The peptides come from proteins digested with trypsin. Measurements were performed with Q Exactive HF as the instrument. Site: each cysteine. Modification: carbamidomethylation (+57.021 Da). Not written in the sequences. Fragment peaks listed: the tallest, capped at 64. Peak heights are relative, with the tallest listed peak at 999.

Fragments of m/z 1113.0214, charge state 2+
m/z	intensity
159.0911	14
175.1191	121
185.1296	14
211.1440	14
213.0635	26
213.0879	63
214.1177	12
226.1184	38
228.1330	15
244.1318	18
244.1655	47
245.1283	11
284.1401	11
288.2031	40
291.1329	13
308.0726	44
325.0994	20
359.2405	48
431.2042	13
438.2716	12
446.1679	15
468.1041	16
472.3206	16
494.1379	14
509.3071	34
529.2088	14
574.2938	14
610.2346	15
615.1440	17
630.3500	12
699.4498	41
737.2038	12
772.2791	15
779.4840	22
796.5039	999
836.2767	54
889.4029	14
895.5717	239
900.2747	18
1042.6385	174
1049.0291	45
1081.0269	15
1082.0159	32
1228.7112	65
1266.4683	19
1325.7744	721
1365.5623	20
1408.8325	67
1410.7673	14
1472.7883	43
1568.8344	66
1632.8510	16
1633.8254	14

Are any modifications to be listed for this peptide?
Yes, the following: oxidation on M5 and oxidation on M7.

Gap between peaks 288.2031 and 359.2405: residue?
The gap equals 71.0374 and corresponds to alanine (A), which has a residue mass of 71.0371.

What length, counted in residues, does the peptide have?
Number of residues: 19.

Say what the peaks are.
159.0911 [immonium W], 175.1191 [y1], 185.1296 [LA internal], 228.1330 [GGL internal], 284.1401 [PW internal], 288.2031 [y2], 308.0726 [CM[Oxidation] internal], 359.2405 [y3], 431.2042 [PWF internal], 438.2716 [PGGLL internal], 446.1679 [b4], 468.1041 [CM[Oxidation]C internal], 472.3206 [y4], 494.1379 [GECM[Oxidation] internal], 509.3071 [PGGLLA internal], 529.2088 [b5-64], 699.4498 [y7], 779.4840 [y8-17], 796.5039 [y8], 836.2767 [b7-64], 895.5717 [y9], 900.2747 [b7], 1042.6385 [y10], 1081.0269 [precursor-64(2+)], 1228.7112 [y11], 1266.4683 [b10-64], 1325.7744 [y12], 1568.8344 [y14-64], 1632.8510 [y14]

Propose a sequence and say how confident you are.
1. VGECM[Oxidation]CM[Oxidation]PWFVPGGLLALR, firm

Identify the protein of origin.
Cornifelin (DPMN_054661, A0A9D4CPW3), residues 88 to 106.

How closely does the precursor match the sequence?
From the calculated m/z, 1113.0223, an error of -0.9 ppm follows.

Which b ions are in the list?
b4 and b7.